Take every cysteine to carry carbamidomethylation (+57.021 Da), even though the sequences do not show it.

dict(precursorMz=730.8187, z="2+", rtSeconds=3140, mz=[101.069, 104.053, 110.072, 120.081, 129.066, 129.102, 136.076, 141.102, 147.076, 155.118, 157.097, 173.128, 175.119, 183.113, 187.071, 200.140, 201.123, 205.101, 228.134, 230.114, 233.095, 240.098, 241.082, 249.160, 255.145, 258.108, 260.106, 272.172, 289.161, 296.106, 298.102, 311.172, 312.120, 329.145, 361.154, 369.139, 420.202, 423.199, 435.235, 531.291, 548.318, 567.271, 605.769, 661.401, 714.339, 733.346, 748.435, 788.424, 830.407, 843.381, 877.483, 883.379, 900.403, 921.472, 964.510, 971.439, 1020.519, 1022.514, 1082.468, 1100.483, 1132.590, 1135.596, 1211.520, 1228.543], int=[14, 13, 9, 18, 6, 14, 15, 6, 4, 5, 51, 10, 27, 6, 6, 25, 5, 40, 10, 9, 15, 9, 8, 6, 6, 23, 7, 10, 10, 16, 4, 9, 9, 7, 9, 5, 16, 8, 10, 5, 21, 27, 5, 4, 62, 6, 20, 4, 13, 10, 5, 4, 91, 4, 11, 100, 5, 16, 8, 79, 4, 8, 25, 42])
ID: TMQEAGEFFMNR (0.99)
Mods: none; Calculated monoisotopic mass: 1459.6224 Da; Matched intensity: 63%; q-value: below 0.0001; Source protein: Adenylyl cyclase-associated protein (G4LVI8); Organism: Schistosoma mansoni; Order not fixed by the main ion series: T1-M2
Assignments:
104.05 imm(M)
120.08 imm(F)
129.07 int. AG
175.12 y1
187.07 int. GE
205.10 a2
230.11 int. QE-CO
233.10 b2
240.10 int. QE-H2O
258.11 int. QE
260.11 int. MQ
289.16 y2
329.15 int. QEA
361.15 b3
420.20 y3
567.27 y4
605.77 y10-H2O²⁺
714.34 y5
843.38 y6
883.38 y7-NH3
900.40 y7
971.44 y8
1082.47 y9-H2O
1100.48 y9
1211.52 y10-NH3
1228.54 y10

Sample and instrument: Organism(s): Schistosoma mansoni. Sample conditions: material: esophageal fragment; time: adult, 45 days after mouse infection. The digesting enzyme was trypsin.